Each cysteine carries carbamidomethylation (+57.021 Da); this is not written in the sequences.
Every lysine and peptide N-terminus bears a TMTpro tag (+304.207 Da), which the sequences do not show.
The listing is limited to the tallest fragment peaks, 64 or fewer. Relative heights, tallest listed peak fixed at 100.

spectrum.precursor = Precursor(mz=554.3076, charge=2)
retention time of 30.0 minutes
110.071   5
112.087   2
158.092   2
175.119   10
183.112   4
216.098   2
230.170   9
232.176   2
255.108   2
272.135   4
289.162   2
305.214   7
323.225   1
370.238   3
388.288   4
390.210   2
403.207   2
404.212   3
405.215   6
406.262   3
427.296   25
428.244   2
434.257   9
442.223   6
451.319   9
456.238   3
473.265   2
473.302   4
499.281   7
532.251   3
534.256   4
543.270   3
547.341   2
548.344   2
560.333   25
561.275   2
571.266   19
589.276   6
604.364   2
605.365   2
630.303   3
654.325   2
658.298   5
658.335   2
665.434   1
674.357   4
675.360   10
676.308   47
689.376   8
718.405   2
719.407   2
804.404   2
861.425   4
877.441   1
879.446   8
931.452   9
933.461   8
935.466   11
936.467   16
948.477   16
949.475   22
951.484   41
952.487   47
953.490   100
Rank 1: EIGNTNR
ID confidence: fairly high, 90%
Modified residues: only the fixed ones
Precursor mass error: +0.2 ppm
Bond coverage: 6 of 6
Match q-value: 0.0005
Protein: tRNA (uracil-5-)-methyltransferase homolog A (Trmt2a, Q8BNV1)
Residues: 191-197
Neutral mass: 1106.601 Da
Residues whose order the peaks leave open: none
Peaks accounted for: y1 +R = 175.119; y2 +N = 289.162; y3 +T = 390.210; y5 +GN = 561.275; y6 +I = 674.357; b1 +E = 434.257; b2 +I = 547.341; b3 +G = 604.364; b4 +N = 718.405; y1-NH3 = 158.092; y2-NH3 = 272.135; a1 = 406.262; R-NH3 immonium = 112.087; intact tag = 305.214

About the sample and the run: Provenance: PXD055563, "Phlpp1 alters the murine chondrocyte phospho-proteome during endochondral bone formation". Sample origin: Mus musculus. The sample: material: chondrocytes; extract: total protein (unenriched); fraction: 06. Enzymatic digestion was performed using trypsin. Mass spectrometer used: Orbitrap Fusion Lumos.